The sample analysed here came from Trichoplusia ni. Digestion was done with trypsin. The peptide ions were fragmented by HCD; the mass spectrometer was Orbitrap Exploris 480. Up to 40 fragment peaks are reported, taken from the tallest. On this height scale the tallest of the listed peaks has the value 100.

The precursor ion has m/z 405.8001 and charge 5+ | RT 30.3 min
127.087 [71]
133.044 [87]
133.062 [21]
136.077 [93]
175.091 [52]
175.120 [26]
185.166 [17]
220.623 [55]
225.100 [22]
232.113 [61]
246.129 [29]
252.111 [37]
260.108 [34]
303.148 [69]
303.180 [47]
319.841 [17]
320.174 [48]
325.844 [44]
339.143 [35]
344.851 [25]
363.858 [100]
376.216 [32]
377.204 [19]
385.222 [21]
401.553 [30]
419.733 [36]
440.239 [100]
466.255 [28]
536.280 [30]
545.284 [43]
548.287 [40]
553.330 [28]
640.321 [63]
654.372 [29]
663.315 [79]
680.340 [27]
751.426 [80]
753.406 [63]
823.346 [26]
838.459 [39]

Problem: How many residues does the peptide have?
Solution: 17 residues.

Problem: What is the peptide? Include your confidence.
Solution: YRLDDC[Carbamidomethyl]LGGHSPTIHQR, firm, 99%

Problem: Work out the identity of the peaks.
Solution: y3 440.239; y10+++ 363.858; Imm-Y 136.077; Imm-C(cam) 133.044; y6 751.426; b5 663.315; b2-NH3 303.148; y3++ 220.623; b2 320.174; y2 303.180; y8+++ 325.844; y10++ 545.284; b4 548.287; y7 838.459; internal GGH 252.111; y7++ 419.733; internal GGHS 339.143; y6++ 376.216; y11+++ 401.553; y10-H2O++ 536.280; y5 654.372; y1 175.120; b6 823.346; y9+++ 344.851; internal HS 225.100; internal RLD 385.222

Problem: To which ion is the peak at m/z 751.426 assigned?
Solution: The signal at m/z 751.426 is annotated y6: the last 6 residues (PTIHQR), charge 1+.

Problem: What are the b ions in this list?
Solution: b2, b4, b5 and b6.

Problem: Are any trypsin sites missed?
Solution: The peptide has 1, after R2.

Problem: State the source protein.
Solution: Paired amphipathic helix protein Sin3b (LOC113504319, A0A7E5WQC9), residues 778 to 794 (shared; other genes: 1).